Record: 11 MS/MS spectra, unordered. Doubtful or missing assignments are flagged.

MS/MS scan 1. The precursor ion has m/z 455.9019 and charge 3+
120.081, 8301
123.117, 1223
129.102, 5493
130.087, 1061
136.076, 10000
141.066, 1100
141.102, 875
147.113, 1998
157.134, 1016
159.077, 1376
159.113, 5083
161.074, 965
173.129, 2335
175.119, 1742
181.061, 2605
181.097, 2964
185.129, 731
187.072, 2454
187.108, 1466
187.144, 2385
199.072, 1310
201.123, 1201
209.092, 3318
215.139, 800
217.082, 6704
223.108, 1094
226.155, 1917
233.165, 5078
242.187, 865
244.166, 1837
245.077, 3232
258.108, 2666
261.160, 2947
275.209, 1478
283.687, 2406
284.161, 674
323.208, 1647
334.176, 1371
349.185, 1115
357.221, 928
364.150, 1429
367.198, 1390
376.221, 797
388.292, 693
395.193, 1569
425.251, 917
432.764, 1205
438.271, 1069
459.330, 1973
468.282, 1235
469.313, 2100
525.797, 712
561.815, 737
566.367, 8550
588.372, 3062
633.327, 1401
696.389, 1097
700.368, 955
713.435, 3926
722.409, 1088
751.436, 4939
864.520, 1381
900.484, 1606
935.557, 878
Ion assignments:
147.113,y1
275.209,y2
388.292,y3
459.330,y4
588.372,y5
751.436,y6
376.221,y6^2+
864.520,y7
432.764,y7^2+
935.557,y8
468.282,y8^2+
525.797,y9^2+
245.077,b2
129.102,y1-18
130.087,y1-17
217.082,a2
258.108,int. ADA
364.150,int. YEA
136.076,imm Y
Putative peptide: DEADALYEALKK
Estimated probability: 0.99
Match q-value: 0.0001
Taxon: Homo sapiens

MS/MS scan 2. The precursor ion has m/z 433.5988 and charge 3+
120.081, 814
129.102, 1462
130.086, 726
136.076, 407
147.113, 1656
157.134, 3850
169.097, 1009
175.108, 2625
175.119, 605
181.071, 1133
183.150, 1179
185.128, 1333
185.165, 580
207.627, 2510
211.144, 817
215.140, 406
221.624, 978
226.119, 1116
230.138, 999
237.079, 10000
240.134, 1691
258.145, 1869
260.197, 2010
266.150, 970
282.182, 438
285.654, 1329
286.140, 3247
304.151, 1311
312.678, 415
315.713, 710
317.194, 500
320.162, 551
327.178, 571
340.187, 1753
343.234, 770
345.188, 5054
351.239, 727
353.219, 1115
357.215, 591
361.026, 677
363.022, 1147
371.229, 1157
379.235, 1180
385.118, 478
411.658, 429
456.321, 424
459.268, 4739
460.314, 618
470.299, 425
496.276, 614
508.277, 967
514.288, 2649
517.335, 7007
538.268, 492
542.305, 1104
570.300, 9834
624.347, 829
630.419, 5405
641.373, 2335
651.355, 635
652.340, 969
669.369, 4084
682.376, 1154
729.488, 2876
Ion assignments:
147.113,y1
260.197,y2
460.314,y4
517.335,y5
630.419,y6
315.713,y6^2+
729.488,y7
345.188,b3
221.624,b4^2+
570.300,b5
285.654,b5^2+
669.369,b6
129.102,y1-18
130.086,y1-17
327.178,b3-18
651.355,b6-18
652.340,b6-17
317.194,a3
542.305,a5
641.373,a6
226.119,int. PQ
240.134,int. LGS-18
258.145,int. LGS
286.140,int. TSP
357.215,int. VLGS
371.229,int. LGSI
Putative peptide: RTSPQVLGSILK
Estimated probability: 0.99
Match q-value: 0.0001
Taxon: Homo sapiens

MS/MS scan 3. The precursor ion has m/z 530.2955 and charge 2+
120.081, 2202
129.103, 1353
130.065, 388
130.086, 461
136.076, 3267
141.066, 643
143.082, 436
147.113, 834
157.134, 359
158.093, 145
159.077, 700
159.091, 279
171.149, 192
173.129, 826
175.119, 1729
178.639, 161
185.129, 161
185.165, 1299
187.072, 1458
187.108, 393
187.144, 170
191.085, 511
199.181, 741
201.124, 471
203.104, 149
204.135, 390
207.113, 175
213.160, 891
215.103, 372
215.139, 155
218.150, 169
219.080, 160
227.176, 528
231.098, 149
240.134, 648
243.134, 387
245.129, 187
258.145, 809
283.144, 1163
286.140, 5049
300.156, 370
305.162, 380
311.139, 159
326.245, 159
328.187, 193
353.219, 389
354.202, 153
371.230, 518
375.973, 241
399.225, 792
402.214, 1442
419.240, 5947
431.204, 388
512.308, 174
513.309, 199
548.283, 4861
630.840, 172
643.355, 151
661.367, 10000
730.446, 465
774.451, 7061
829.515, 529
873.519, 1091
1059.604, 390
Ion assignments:
147.113,y1
548.283,y4
661.367,y5
774.451,y6
873.519,y7
187.072,b2
286.140,b3
399.225,b4
512.308,b5
129.103,y1-18
130.086,y1-17
402.214,y3-18
643.355,y5-18
159.077,a2
258.145,a3
371.230,a4
185.165,int. VL-28
187.108,int. DV-28
199.181,int. LL-28
213.160,int. VL
215.103,int. DV
227.176,int. LL
326.245,int. VLL
328.187,int. DVL
159.091,imm W
Putative peptide: ADVLLQWSK
Estimated probability: 0.65
Runners-up: AVDLLQWSK (prob. 0.05); other (prob. 0.30)

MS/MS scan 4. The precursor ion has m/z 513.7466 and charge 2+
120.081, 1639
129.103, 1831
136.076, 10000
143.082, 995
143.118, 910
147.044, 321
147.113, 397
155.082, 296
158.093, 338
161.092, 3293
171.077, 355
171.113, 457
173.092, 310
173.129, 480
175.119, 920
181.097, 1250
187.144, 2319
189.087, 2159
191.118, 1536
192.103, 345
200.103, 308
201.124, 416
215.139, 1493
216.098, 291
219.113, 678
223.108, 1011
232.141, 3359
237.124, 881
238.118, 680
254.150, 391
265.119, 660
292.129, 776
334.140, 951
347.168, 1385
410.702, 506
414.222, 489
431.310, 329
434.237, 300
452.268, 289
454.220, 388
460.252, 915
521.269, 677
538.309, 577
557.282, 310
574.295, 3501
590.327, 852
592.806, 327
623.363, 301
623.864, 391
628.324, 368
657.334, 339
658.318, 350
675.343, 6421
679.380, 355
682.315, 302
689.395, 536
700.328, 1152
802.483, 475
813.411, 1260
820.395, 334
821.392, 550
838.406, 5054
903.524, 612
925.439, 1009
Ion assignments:
175.119,y1
460.252,y4
574.295,y5
675.343,y6
838.406,y7
925.439,y8
189.087,b2
158.093,y1-17
657.334,y6-18
658.318,y6-17
820.395,y7-18
410.702,y7-18^2+
454.220,y8-18^2+
171.077,b2-18
334.140,b3-18
161.092,a2
216.098,int. TN
237.124,int. YT-28
265.119,int. YT
136.076,imm Y
Putative peptide: TSYTNGDIR
Estimated probability: 0.75
Runners-up: other (prob. 0.25)

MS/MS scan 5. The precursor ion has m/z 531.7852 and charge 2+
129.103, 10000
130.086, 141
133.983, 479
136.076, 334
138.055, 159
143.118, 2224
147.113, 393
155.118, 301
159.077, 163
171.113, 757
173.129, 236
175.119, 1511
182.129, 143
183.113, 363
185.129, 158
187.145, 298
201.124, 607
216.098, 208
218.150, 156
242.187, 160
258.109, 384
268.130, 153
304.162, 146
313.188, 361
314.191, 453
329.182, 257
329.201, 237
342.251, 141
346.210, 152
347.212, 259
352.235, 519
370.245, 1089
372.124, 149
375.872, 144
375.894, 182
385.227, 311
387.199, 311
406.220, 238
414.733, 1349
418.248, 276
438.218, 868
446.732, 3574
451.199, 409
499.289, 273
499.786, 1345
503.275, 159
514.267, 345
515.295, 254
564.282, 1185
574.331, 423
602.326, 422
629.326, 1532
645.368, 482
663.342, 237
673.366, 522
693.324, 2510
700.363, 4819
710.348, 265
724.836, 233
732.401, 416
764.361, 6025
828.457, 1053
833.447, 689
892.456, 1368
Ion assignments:
175.119,y1
304.162,y2
451.199,y3
564.282,y4
693.324,y5
764.361,y6
892.456,y7
446.732,y7^2+
503.275,y8^2+
171.113,b2
370.245,b4
499.289,b5
387.199,y3-64
629.326,y5-64
700.363,y6-64
828.457,y7-64
414.733,y7-64^2+
438.218,y7-17^2+
352.235,b4-18
143.118,a2
342.251,a4
499.786,precursor-64^2+
242.187,int. LK
329.182,int. KAE
Putative peptide: GLKAELM(ox)ER
Estimated probability: 0.99
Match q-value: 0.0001
Taxon: Homo sapiens

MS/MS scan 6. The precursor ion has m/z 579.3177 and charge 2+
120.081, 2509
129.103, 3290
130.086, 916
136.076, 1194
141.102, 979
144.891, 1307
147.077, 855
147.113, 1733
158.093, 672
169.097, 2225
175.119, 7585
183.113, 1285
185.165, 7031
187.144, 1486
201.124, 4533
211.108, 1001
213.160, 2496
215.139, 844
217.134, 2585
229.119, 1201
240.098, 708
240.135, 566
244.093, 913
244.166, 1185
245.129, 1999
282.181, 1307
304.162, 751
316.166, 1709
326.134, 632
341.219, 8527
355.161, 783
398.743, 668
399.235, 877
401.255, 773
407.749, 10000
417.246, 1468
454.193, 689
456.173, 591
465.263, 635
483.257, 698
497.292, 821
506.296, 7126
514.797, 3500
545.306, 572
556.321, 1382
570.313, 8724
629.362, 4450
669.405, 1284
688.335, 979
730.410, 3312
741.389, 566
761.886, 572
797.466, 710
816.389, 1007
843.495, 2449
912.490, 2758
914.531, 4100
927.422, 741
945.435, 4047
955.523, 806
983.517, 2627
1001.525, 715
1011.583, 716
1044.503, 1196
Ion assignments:
175.119,y1
304.162,y2
417.246,y3
407.749,y6^2+
465.263,y7^2+
514.797,y8^2+
229.119,b2
741.389,b6
983.517,b8
158.093,y1-17
399.235,y3-18
556.321,y4-17
669.405,y5-17
797.466,y6-17
398.743,y6-18^2+
912.490,y7-17
211.108,b2-18
326.134,b3-18
454.193,b4-18
483.257,b8-18^2+
201.124,a2
955.523,a8
570.313,precursor-18^2+
Putative peptide: EVDQLRLER
Estimated probability: 0.99
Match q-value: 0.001
Taxon: Homo sapiens

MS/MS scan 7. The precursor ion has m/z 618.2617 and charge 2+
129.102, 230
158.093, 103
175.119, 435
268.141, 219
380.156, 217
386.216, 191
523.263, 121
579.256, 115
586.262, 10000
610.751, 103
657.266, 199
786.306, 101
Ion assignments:
175.119,y1
579.256,y4
268.141,b2
657.266,b5
786.306,b6
158.093,y1-17
386.216,y3-64
380.156,b3-17
586.262,precursor-64^2+
Putative peptide: (pyro)-QREMEEQM(ox)R
Estimated probability: 0.90
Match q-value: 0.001
Taxon: Homo sapiens

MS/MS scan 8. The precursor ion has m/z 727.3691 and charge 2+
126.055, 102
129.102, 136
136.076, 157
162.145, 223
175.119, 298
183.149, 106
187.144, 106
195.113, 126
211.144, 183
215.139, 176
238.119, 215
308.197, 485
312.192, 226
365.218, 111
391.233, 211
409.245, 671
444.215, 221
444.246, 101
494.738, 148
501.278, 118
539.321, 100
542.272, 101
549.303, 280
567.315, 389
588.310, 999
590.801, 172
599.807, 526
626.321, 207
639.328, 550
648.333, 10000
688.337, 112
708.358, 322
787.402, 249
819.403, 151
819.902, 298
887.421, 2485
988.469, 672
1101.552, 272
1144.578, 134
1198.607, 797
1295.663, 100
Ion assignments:
175.119,y1
501.278,y4
588.310,y5
887.421,y8
444.215,y8^2+
988.469,y9
494.738,y9^2+
1101.552,y10
1198.607,y11
599.807,y11^2+
1295.663,y12
648.333,y12^2+
567.315,b6
542.272,y10-18^2+
590.801,y11-18^2+
639.328,y12-18^2+
238.119,b3-18
549.303,b6-18
539.321,a6
183.149,int. PL-28
187.144,int. LT-28
195.113,int. PP
211.144,int. PL
215.139,int. LT
308.197,int. PPL
312.192,int. PLT
409.245,int. TPPL
Putative peptide: GTPPLTPSDSPQTR
Estimated probability: 0.99
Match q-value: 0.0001
Taxon: Homo sapiens

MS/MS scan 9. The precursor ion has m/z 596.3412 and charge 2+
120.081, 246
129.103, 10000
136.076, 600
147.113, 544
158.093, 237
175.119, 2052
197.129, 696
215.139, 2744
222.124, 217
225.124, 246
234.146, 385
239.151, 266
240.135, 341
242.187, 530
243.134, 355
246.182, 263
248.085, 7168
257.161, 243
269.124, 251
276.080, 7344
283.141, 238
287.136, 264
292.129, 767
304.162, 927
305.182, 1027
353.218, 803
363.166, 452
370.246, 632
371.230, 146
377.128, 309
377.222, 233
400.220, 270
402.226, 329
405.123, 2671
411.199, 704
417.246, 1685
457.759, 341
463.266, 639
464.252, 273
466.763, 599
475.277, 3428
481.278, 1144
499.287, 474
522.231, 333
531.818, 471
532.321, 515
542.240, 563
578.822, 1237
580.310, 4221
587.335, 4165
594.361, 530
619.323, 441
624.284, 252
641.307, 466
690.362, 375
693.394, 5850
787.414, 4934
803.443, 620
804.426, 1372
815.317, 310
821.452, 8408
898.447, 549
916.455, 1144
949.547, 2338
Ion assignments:
175.119,y1
304.162,y2
417.246,y3
580.310,y4
693.394,y5
821.452,y6
949.547,y7
475.277,y7^2+
531.818,y8^2+
243.134,b2
371.230,b3
499.287,b4
158.093,y1-17
287.136,y2-17
400.220,y3-17
803.443,y6-18
804.426,y6-17
402.226,y6-18^2+
466.763,y7-17^2+
225.124,b2-18
353.218,b3-18
481.278,b4-18
594.361,b5-18
215.139,a2
587.335,precursor-18^2+
242.187,int. LK
257.161,int. KQ
370.246,int. LKQ
136.076,imm Y
532.321,y8^2+ 13C
Putative peptide: ELKQLYLER
Estimated probability: 0.99
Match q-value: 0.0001
Taxon: Homo sapiens

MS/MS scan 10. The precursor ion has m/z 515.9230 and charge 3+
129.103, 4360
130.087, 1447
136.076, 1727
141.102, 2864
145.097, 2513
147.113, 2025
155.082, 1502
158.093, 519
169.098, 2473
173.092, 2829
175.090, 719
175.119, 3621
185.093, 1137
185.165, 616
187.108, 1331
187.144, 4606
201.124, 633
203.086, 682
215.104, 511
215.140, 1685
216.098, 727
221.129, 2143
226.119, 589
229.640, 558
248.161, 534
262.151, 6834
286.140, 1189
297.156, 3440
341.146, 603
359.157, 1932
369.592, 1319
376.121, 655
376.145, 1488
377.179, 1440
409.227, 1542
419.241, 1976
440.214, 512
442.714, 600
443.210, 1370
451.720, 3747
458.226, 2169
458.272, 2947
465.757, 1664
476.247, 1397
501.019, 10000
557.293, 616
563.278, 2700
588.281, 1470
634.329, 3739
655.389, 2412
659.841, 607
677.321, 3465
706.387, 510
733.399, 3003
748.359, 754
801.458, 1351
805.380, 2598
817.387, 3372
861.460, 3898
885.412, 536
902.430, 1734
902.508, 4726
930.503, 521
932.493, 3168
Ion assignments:
175.119,y1
262.151,y2
377.179,y3
476.247,y4
563.278,y5
677.321,y6
748.359,y7
805.380,y8
902.430,y9
451.720,y9^2+
173.092,b2
359.157,b4
458.226,b5
557.293,b6
158.093,y1-17
885.412,y9-17
442.714,y9-18^2+
443.210,y9-17^2+
155.082,b2-18
226.119,b3-18
341.146,b4-18
440.214,b5-18
145.097,a2
286.140,int. ADV
Putative peptide: TAADVVSPGANSVDSR
Estimated probability: 0.99
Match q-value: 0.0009
Taxon: Homo sapiens

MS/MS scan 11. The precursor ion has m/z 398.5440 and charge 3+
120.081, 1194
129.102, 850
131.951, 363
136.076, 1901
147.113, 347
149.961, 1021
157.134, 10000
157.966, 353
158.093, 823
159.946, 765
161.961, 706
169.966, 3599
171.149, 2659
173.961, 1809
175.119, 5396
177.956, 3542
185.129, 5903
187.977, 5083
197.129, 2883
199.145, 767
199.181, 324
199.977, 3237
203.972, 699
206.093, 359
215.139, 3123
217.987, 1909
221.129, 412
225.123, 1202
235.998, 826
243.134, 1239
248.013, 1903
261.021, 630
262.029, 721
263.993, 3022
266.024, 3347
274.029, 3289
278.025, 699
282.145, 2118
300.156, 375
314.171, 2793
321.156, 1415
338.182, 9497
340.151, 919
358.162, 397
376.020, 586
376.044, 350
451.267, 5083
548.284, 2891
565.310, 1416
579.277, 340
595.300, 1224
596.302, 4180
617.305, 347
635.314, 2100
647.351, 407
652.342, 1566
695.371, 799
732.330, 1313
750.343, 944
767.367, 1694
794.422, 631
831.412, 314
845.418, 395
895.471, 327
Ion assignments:
175.119,y1
338.182,y2
451.267,y3
565.310,y4
652.342,y5
767.367,y6
185.129,b2
314.171,b3
158.093,y1-17
321.156,y2-17
548.284,y4-17
635.314,y5-17
750.343,y6-17
157.134,a2
215.139,int. LE-28
225.123,int. LE-18
243.134,int. LE
340.151,int. ELD-18
358.162,int. ELD
136.076,imm Y
Putative peptide: ALELDSNLYR
Estimated probability: 0.99
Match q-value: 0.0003
Taxon: Homo sapiens

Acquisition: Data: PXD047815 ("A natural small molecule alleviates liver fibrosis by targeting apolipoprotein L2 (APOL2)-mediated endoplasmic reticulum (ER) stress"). Species sampled: Homo sapiens. Nondenaturing lysis with protease/phosphatase inhibitors; anti-APOL2 immunoprecipitation with Protein A/G magnetic beads (IgG control); elution, 10% SDS-PAGE, in-gel digestion; LC-MS/MS on Q Exactive. Sample details: strain: LX-2; material: cell lysate; treatment: TGF-β1. Enzyme used for proteolysis: trypsin. Fragment spectra were generated by HCD and measured on Q Exactive.